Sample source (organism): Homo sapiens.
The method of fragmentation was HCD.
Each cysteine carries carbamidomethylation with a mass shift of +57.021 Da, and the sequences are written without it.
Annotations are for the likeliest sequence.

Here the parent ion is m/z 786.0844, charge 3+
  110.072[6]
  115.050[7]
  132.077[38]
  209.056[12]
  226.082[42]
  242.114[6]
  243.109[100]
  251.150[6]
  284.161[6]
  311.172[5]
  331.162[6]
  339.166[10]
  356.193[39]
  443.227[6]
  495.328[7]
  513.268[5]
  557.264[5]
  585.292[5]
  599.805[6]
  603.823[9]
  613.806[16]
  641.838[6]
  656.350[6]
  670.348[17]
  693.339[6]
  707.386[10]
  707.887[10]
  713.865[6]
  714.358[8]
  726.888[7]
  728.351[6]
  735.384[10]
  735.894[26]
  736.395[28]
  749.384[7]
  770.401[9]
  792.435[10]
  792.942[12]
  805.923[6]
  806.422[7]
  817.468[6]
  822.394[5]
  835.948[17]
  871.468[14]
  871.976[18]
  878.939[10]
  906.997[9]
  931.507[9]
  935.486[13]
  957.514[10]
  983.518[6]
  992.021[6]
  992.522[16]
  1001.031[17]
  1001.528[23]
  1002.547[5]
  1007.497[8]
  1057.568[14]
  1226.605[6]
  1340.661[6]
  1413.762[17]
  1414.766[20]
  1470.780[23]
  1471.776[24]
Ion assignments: 495.328 y4, 817.468 y7 +HGQ, 931.507 y8 +N, 1413.762 y13, 707.386 y13^2, 1470.780 y14 +G, 735.894 y14^2, 792.435 y15^2 +L, 835.948 y16^2 +S, 871.468 y17^2 +A, 906.997 y18^2 +A, 957.514 y19^2 +T, 1001.031 y20^2 +S, 1057.568 y21^2 +L, 243.109 b2 +NQ, 356.193 b3 +L, 443.227 b4 +S, 726.888 y14-H2O^2, 992.021 y20-H2O^2, 992.522 y20-NH3^2, 226.082 b2-NH3, 339.166 b3-NH3, 242.114 internal-GPS, 251.150 internal-HL, 331.162 internal-STAA, 110.072 immonium H, 707.887 y13^2 iso1, 736.395 y14^2 iso1, 792.942 y15^2 iso1, 871.976 y17^2 iso1, 1001.528 y20^2 iso1, 1414.766 y13 iso1, 1471.776 y14 iso1
Proposed sequence: NQLSTAASLGPSGLQNHGQHLIL
Chance of being right: 99%
PTMs: none
Molecular formula: C101H166N32O33
Calculated monoisotopic mass: 2355.2295 Da
Error: +0.8 ppm
Matched intensity: 68%
Species: Homo sapiens